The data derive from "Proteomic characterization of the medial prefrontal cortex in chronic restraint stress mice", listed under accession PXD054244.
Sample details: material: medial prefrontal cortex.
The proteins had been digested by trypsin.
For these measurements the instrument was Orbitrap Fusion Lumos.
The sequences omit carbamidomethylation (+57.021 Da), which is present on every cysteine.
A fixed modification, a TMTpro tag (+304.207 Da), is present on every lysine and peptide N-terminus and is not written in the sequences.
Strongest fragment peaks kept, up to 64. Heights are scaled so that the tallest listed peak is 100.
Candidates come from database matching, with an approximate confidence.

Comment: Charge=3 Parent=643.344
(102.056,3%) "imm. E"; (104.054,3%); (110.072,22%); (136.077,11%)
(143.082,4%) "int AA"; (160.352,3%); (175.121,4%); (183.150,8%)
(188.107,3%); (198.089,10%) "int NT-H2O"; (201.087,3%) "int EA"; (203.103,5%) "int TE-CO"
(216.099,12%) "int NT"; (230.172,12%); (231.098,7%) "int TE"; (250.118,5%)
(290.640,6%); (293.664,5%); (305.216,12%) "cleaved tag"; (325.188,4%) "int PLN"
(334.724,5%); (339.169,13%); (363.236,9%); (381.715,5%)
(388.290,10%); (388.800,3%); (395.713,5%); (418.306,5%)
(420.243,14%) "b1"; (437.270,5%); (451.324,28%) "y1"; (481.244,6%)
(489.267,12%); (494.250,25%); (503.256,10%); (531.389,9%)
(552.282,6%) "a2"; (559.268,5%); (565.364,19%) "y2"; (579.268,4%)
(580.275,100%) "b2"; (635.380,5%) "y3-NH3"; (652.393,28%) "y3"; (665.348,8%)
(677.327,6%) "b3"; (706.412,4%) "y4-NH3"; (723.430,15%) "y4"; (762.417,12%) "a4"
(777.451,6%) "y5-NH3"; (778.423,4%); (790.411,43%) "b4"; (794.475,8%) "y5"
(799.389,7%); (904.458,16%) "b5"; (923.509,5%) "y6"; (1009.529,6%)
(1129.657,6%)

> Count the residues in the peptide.
12 residues in total.

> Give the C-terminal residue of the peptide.
Lysine, K.

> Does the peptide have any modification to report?
No, none to report.

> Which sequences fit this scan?
DCPLNTEAASNK, firm

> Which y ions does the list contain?
y1, y2, y3, y4, y5 and y6.

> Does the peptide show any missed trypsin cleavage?
Zero.

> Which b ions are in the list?
b1, b2, b3, b4 and b5.